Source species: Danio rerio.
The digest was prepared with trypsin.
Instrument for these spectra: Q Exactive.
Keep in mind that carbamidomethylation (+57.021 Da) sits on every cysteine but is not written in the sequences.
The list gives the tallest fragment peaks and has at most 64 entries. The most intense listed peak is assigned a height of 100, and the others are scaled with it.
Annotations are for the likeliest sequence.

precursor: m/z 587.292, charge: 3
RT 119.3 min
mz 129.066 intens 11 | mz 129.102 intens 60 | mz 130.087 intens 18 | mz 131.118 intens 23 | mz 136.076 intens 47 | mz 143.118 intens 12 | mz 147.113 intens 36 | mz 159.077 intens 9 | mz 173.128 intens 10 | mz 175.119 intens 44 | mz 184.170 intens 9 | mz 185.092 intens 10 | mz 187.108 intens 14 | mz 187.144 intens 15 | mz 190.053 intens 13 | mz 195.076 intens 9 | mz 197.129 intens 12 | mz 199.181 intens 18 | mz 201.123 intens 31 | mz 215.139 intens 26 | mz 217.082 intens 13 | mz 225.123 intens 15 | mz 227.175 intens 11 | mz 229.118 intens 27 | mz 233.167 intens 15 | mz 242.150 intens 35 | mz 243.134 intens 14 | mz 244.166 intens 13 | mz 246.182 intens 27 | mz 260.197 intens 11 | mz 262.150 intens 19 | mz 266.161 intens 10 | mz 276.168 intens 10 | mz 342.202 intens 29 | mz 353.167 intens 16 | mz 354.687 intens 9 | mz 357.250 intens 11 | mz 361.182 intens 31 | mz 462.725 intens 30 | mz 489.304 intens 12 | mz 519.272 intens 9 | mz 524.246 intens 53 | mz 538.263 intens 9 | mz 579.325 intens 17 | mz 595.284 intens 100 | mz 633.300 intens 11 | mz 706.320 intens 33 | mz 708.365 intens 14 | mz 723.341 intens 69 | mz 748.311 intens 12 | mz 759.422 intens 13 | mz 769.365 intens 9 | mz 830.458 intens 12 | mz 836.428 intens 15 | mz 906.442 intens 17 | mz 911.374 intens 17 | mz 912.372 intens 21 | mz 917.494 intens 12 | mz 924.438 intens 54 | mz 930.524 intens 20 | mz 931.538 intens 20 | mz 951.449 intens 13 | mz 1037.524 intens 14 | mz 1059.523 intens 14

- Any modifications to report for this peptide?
  No, none to report.

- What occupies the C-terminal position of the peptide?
  Arginine (R).

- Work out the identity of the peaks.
  175.119 is y1 +R | 361.182 is y3 +GE | 524.246 is y4 +Y | 595.284 is y5 +A | 723.341 is y6 +Q | 836.428 is y7 +I | 951.449 is y8 +D | 266.161 is b2 +KH | 579.325 is b5 +EAI | 708.365 is b6 +E | 354.687 is b6²⁺ | 924.438 is b8 +TD | 462.725 is b8²⁺ | 1037.524 is b9 +I | 519.272 is b9²⁺ | 706.320 is y6-NH3 | 353.167 is y6-H2O²⁺ | 201.123 is internal DI-CO | 215.139 is internal IE-CO | 217.082 is internal TD | 225.123 is internal IE-H2O | 229.118 is internal DI | 242.150 is internal IQ | 243.134 is internal IE | 136.076 is imm Y

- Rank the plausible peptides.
  KHEAIETDIQAYGER
ID confidence: confident
Other candidates: -